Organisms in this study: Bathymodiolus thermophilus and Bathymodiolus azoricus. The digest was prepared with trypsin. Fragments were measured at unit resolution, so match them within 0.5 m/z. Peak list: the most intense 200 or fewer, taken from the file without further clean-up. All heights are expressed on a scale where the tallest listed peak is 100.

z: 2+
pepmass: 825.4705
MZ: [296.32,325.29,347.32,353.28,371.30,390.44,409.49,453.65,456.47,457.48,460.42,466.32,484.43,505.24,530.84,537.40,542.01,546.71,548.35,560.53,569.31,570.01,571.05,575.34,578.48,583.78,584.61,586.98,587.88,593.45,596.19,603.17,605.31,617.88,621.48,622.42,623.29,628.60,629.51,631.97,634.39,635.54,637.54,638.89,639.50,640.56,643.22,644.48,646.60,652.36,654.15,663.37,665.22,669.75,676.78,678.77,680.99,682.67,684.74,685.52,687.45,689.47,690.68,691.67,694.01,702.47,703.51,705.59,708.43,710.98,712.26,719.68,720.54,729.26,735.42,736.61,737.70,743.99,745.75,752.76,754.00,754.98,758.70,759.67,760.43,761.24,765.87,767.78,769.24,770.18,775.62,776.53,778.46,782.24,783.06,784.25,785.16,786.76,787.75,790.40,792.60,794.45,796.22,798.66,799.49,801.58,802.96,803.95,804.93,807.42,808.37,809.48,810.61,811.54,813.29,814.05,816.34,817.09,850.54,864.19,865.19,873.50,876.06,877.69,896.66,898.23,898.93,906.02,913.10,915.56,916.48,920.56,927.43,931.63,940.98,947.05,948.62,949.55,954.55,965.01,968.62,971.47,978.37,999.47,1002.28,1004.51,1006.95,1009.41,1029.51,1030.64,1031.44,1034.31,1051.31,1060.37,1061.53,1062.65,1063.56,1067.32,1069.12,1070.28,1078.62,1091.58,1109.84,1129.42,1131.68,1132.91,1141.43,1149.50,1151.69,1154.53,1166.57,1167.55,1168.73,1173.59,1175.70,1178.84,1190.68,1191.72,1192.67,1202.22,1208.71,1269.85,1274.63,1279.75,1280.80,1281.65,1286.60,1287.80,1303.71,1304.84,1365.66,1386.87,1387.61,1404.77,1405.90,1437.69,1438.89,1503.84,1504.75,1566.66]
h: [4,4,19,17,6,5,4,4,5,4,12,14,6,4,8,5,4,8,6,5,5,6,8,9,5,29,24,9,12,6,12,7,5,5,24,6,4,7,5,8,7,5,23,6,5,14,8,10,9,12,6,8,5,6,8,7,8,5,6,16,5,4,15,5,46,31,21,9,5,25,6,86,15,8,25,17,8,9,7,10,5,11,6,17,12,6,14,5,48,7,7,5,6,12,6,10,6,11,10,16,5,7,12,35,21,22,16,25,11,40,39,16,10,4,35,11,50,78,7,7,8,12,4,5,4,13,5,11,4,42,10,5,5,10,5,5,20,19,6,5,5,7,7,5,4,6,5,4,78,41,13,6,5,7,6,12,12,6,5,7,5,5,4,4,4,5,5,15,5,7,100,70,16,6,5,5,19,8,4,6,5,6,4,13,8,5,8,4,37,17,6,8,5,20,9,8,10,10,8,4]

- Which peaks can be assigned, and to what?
  347.32 -> y3 +TVK | 460.42 -> y4 +I | 702.47 -> y6 +NQ | 801.58 -> y7 +V | 915.56 -> y8 +N | 1029.51 -> y9 +N | 1166.57 -> y10 +H | 1279.75 -> y11 +I | 640.56 -> y11++ | 1437.69 -> y13 +GT | 719.68 -> y13++ | 769.24 -> y14++ +V | 371.30 -> b4 | 484.43 -> b5 +I | 621.48 -> b6 +H | 735.42 -> b7 +N | 948.62 -> b9 +NV | 1062.65 -> b10 +N | 1190.68 -> b11 +Q | 1303.71 -> b12 +I | 1404.77 -> b13 +T | 1503.84 -> b14 +V | 353.28 -> b4-H2O | 466.32 -> b5-H2O | 1173.59 -> b11-NH3 | 593.45 -> a6 | 816.34 -> precursor-H2O++ | 622.42 -> b6 13C | 916.48 -> y8 13C | 1030.64 -> y9 13C | 1167.55 -> y10 13C | 1191.72 -> b11 13C | 1280.80 -> y11 13C | 1304.84 -> b12 13C | 1405.90 -> b13 13C | 1504.75 -> b14 13C

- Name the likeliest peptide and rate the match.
  IVGTIHNNVNQITVK
Reliability: secure

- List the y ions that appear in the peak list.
  y3, y4, y6, y7, y8, y9, y10, y11, y13 and y14.

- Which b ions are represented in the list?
  b4, b5, b6, b7, b9, b10, b11, b12, b13 and b14.

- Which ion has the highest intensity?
  That's y10 at m/z 1166.57, in other words the last 10 residues (HNNVNQITVK), charge 1+.

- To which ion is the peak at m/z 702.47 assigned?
  The ion y6 gives the peak at m/z 702.47; it corresponds to the last 6 residues (NQITVK), charge 1+.